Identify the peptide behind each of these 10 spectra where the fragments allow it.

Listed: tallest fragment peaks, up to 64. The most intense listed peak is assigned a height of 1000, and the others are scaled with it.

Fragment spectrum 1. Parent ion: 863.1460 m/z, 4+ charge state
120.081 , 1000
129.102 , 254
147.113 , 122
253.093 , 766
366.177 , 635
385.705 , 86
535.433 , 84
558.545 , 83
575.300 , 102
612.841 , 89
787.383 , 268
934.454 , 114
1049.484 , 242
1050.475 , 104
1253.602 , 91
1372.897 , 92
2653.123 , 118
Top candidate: DHLPVFELEQKENDTDQGTGFDFPDIEGEK (prob. 60%)
Marked peaks: 147.113 (y1) | 575.300 (y5) | 787.383 (y7) | 934.454 (y8) | 1049.484 (y9) | 253.093 (b2) | 366.177 (b3) | 129.102 (y1-H2O) | 120.081 (F immonium)

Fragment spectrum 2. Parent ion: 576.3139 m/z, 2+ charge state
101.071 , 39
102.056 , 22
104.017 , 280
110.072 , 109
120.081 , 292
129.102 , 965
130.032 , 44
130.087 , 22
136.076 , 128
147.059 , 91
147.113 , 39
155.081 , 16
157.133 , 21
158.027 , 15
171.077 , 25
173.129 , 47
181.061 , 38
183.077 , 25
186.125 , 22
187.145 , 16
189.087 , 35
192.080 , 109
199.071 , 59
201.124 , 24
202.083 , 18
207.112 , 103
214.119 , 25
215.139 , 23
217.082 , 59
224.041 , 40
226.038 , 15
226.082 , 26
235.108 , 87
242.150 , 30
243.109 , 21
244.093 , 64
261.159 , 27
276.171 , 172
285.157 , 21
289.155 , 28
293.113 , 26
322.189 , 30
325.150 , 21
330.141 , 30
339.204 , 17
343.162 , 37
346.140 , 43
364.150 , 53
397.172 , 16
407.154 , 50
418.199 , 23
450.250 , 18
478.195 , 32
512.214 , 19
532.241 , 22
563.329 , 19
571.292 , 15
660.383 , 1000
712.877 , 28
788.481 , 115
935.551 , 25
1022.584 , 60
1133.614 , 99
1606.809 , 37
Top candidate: ESFKPIQFR (prob. 99%)
Molecular formula: C54H82N14O14
Calculated mass: 1150.6135 Da
Protein: Putative acyl-CoA thioesterase YneP (yneP, Q45061)
Residues: 115-123
Protein's organism: Bacillus subtilis
Marked peaks: 322.189 (y2) | 450.250 (y3) | 563.329 (y4) | 660.383 (y5) | 788.481 (y6) | 935.551 (y7) | 1022.584 (y8) | 217.082 (b2) | 364.150 (b3) | 199.071 (b2-H2O) | 346.140 (b3-H2O) | 571.292 (b5-H2O) | 102.056 (a1) | 189.087 (a2) | 339.204 (internal PIQ) | 101.071 (Q immonium) | 120.081 (F immonium)

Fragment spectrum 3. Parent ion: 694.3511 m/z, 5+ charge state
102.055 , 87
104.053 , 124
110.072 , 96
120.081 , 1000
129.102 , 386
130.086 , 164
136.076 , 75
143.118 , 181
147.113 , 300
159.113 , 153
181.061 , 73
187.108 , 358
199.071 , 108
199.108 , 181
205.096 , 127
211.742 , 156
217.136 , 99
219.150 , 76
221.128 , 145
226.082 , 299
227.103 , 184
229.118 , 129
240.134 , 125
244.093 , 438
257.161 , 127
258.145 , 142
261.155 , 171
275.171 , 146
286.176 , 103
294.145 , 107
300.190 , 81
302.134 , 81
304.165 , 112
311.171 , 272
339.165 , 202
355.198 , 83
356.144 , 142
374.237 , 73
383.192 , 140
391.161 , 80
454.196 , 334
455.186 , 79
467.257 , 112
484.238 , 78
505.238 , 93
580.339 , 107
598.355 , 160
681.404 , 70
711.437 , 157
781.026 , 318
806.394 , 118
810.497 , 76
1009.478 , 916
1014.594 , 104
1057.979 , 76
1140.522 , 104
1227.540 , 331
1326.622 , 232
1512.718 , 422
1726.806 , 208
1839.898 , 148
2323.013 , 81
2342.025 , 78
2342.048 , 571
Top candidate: LGIQSVIVFGIPEEKDDC[+71.0371]GTQAYHDHGIVQK (prob. 90%)
Protein: Delta-aminolevulinic acid dehydratase (hemB, P30950)
Residues: 71-101
Protein's organism: Bacillus subtilis
Marked peaks: 147.113 (y1) | 275.171 (y2) | 374.237 (y3) | 681.404 (y6) | 1057.979 (y18(2+)) | 781.026 (y20(3+)) | 598.355 (b6) | 711.437 (b7) | 810.497 (b8) | 1014.594 (b10) | 129.102 (y1-H2O) | 130.086 (y1-NH3) | 257.161 (y2-H2O) | 258.145 (y2-NH3) | 2323.013 (y20-H2O) | 580.339 (b6-H2O) | 143.118 (a2) | 300.190 (internal SVI) | 304.165 (internal VFG) | 356.144 (internal PEE) | 484.238 (internal PEEK) | 102.055 (E immonium) | 110.072 (H immonium) | 120.081 (F immonium) | 136.076 (Y immonium)

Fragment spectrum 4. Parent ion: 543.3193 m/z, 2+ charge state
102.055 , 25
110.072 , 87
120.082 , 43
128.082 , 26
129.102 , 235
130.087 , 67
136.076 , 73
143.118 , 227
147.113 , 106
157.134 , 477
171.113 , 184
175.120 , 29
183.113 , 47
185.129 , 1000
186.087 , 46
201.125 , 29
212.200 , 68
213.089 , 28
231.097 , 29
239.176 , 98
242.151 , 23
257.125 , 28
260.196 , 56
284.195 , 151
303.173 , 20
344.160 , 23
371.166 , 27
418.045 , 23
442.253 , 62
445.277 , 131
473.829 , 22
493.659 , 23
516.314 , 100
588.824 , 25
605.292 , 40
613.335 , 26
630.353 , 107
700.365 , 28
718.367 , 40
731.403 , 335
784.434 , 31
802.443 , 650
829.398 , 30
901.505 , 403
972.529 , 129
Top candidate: LAVLSEQGIR (prob. 90%)
Molecular formula: C47H84N14O15
Calculated mass: 1084.6241 Da
Protein: Ferri-bacillibactin esterase BesA (besA, O32102)
Residues: 243-252
Protein's organism: Bacillus subtilis
Marked peaks: 175.120 (y1) | 802.443 (y7) | 901.505 (y8) | 972.529 (y9) | 185.129 (b2) | 284.195 (b3) | 784.434 (y7-H2O) | 442.253 (y8-H2O(2+)) | 157.134 (a2) | 143.118 (internal AV-CO) | 171.113 (internal AV) | 186.087 (internal QG) | 102.055 (E immonium)

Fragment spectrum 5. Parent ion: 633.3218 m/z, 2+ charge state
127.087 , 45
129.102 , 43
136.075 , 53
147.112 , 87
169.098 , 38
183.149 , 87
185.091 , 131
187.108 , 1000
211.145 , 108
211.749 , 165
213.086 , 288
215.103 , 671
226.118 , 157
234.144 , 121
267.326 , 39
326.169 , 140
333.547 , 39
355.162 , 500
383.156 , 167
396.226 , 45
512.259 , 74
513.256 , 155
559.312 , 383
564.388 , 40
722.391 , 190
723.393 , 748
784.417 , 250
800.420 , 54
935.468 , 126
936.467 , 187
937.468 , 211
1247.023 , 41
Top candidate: (-17.03)-QGDVVPQPLDSK (prob. 90%)
Molecular formula: C55H88N14O20
Calculated mass: 1264.6299 Da
Protein: NAD-dependent malic enzyme 1 (mleA, P54572)
Residues: 410-421
Protein's organism: Bacillus subtilis
Marked peaks: 147.112 (y1) | 234.144 (y2) | 559.312 (y5) | 784.417 (y7) | 383.156 (b4) | 129.102 (y1-H2O) | 355.162 (a4)

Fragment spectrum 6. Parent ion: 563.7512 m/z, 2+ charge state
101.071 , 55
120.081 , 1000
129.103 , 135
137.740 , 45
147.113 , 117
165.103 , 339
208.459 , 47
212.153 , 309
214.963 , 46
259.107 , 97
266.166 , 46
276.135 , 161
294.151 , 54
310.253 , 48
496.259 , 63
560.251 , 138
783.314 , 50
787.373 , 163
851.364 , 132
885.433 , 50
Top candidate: FQYQHEM(+15.99)K (prob. 99%)
Molecular formula: C50H71N13O15S
Calculated mass: 1125.4913 Da
Protein: tRNA uridine 5-carboxymethylaminomethyl modification enzyme MnmG (mnmG, P25812)
Residues: 103-110
Protein's organism: Bacillus subtilis
Marked peaks: 147.113 (y1) | 294.151 (y2) | 560.251 (y4) | 851.364 (y6) | 276.135 (b2) | 129.103 (y1-H2O) | 787.373 (y6-CH4SO) | 259.107 (b2-NH3) | 101.071 (Q immonium) | 120.081 (F immonium)

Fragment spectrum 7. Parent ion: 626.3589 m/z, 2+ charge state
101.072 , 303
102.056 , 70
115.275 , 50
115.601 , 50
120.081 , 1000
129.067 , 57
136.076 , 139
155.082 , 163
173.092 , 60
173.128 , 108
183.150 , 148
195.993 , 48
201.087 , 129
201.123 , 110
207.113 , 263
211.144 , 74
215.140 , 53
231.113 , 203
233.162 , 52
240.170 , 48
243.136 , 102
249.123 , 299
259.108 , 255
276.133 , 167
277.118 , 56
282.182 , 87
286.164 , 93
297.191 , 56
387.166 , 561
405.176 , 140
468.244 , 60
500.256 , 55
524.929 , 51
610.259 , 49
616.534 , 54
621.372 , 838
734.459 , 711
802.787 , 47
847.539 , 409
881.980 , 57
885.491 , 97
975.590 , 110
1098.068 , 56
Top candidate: EFQLLSIFVR (prob. 90%)
Molecular formula: C60H94N14O15
Calculated mass: 1250.7023 Da
Protein: Uncharacterized transcriptional regulatory protein YvcP (yvcP, O06978)
Residues: 161-170
Protein's organism: Bacillus subtilis
Marked peaks: 621.372 (y5) | 734.459 (y6) | 847.539 (y7) | 975.590 (y8) | 277.118 (b2) | 405.176 (b3) | 259.108 (b2-H2O) | 387.166 (b3-H2O) | 102.056 (a1) | 249.123 (a2) | 173.128 (internal LS-CO) | 201.123 (internal LS) | 276.133 (internal FQ) | 101.072 (Q immonium) | 120.081 (F immonium)

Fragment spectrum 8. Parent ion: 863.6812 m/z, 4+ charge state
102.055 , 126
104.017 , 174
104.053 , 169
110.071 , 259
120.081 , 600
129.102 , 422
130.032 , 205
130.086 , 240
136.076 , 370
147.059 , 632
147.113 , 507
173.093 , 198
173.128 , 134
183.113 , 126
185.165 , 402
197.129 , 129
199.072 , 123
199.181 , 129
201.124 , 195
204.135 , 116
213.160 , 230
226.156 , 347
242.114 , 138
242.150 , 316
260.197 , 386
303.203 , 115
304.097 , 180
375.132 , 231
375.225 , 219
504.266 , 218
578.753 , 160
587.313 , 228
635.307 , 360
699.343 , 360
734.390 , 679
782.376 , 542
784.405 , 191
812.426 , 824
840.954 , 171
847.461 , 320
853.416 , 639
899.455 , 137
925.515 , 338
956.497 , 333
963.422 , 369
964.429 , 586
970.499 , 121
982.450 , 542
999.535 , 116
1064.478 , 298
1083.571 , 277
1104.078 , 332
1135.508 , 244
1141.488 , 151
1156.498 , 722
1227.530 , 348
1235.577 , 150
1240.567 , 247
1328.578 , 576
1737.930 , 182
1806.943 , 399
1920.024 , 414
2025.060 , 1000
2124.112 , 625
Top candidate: EGRDQLIITGIYAHIGC[+71.0371]LVTAC[+71.0371]EAFMEDIK (prob. 90%)
Protein: Isochorismatase (dhbB, P45743)
Residues: 141-170
Protein's organism: Bacillus subtilis
Marked peaks: 147.113 (y1) | 260.197 (y2) | 375.225 (y3) | 504.266 (y4) | 635.307 (y5) | 782.376 (y6) | 853.416 (y7) | 982.450 (y8) | 1156.498 (y9) | 578.753 (y9(2+)) | 1227.530 (y10) | 1328.578 (y11) | 699.343 (b6) | 812.426 (b7) | 925.515 (b8) | 1083.571 (b10) | 784.405 (b14(2+)) | 840.954 (b15(2+)) | 1737.930 (b16) | 956.497 (b17(2+)) | 2025.060 (b18) | 2124.112 (b19) | 129.102 (y1-H2O) | 130.086 (y1-NH3) | 964.429 (y8-H2O) | 1104.078 (b20-H2O(2+)) | 102.055 (a1) | 173.093 (internal TA) | 173.128 (internal VT-CO) | 183.113 (internal VT-H2O) | 185.165 (internal LV-CO) | 201.124 (internal VT) | 213.160 (internal LV) | 242.150 (internal QL) | 304.097 (internal C[+71.0371]E) | 375.132 (internal AC[+71.0371]E) | 104.053 (M immonium) | 110.071 (H immonium) | 120.081 (F immonium) | 136.076 (Y immonium)

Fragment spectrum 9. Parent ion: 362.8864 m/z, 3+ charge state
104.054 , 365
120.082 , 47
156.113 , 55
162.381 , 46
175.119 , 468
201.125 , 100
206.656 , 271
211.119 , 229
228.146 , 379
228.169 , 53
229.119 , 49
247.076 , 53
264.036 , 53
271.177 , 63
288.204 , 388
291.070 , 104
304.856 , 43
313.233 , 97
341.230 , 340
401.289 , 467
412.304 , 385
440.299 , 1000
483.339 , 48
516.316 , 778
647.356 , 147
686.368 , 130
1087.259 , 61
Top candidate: ARLVMDLIR (prob. 99%)
Molecular formula: C47H87N15O12S
Calculated mass: 1085.6379 Da
Protein: Large ribosomal subunit protein uL22 (rplV, P42060)
Residues: 17-25
Protein's organism: Bacillus subtilis
Marked peaks: 175.119 (y1) | 288.204 (y2) | 401.289 (y3) | 516.316 (y4) | 647.356 (y5) | 228.146 (b2) | 341.230 (b3) | 440.299 (b4) | 686.368 (b6) | 271.177 (y2-NH3) | 211.119 (b2-NH3) | 313.233 (a3) | 412.304 (a4) | 201.125 (internal DL-CO) | 229.119 (internal DL) | 247.076 (internal MD) | 104.054 (M immonium)

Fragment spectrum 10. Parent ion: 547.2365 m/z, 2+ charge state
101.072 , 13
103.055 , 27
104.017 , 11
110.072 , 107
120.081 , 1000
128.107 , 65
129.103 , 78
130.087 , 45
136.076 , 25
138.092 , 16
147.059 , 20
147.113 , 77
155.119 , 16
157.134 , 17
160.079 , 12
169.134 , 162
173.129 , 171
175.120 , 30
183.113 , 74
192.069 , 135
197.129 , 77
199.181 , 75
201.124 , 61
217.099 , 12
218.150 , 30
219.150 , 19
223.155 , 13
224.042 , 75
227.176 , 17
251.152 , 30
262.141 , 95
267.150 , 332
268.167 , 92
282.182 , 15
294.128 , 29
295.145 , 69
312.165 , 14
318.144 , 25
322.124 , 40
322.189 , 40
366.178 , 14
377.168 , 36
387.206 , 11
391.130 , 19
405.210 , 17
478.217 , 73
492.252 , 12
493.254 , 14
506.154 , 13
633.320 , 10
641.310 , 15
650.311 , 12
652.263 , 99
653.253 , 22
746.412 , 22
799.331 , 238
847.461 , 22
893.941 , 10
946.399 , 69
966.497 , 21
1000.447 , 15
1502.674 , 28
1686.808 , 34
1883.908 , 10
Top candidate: FFFC[+71.0371]TDDK (prob. 90%)
Protein: Adenine deaminase (adeC, P39761)
Residues: 265-272
Protein's organism: Bacillus subtilis
Marked peaks: 147.113 (y1) | 262.141 (y2) | 377.168 (y3) | 478.217 (y4) | 652.263 (y5) | 799.331 (y6) | 946.399 (y7) | 295.145 (b2) | 129.103 (y1-H2O) | 130.087 (y1-NH3) | 267.150 (a2) | 294.128 (internal FC[+71.0371]-CO) | 322.124 (internal FC[+71.0371]) | 391.130 (internal C[+71.0371]TD) | 506.154 (internal C[+71.0371]TDD) | 120.081 (F immonium)

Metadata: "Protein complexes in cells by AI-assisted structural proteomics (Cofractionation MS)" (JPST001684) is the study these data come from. Sample from Bacillus subtilis subsp. subtilis str. 168. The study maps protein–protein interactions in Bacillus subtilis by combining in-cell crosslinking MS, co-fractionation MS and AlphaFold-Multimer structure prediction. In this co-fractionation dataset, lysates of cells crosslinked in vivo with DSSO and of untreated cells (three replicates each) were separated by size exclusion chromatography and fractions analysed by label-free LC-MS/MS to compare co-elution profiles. Protein cleavage by trypsin. Instrument for these spectra: Q Exactive.